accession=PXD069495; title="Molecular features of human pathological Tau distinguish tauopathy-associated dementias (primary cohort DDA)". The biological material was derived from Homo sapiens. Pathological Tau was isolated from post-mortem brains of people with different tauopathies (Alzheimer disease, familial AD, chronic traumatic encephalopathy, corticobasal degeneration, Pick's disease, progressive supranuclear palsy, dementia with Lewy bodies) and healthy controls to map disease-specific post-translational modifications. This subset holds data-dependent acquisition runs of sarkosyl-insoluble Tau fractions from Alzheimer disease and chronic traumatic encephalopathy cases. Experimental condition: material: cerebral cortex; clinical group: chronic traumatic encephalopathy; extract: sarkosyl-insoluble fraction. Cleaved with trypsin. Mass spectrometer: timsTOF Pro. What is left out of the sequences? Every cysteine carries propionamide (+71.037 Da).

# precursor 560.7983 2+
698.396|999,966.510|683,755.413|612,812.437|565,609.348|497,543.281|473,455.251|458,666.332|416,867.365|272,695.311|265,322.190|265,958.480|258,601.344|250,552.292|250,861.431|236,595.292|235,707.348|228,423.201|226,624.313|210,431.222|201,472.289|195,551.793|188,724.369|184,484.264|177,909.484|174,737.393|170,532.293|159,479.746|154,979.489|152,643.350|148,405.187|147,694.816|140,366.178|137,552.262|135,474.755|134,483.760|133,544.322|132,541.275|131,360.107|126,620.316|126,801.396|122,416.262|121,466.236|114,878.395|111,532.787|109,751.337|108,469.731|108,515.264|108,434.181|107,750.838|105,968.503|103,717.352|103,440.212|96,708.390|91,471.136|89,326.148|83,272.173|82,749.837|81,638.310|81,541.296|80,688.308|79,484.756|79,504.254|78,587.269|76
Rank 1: GPGPGGPGGAGVAR(me) (confidence 0.85)
Modifications: methylation on R14
Theoretical neutral mass: 1119.5785 Da
Backbone bonds with an ion: 10 of 13
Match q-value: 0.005
Order not fixed by the main ion series: G9-A10, G11-V12, A13-R14
What each peak is:
416.26: y4
544.32: y6 +GA
601.34: y7 +G
698.40: y8 +P
755.41: y9 +G
812.44: y10 +G
909.48: y11 +P
455.25: y11++
966.51: y12 +G
483.76: y12++
532.29: y13++ +P
366.18: b5
423.20: b6 +G
861.43: b12
405.19: b6-H2O
551.79: parent-H2O++
552.29: parent-NH3++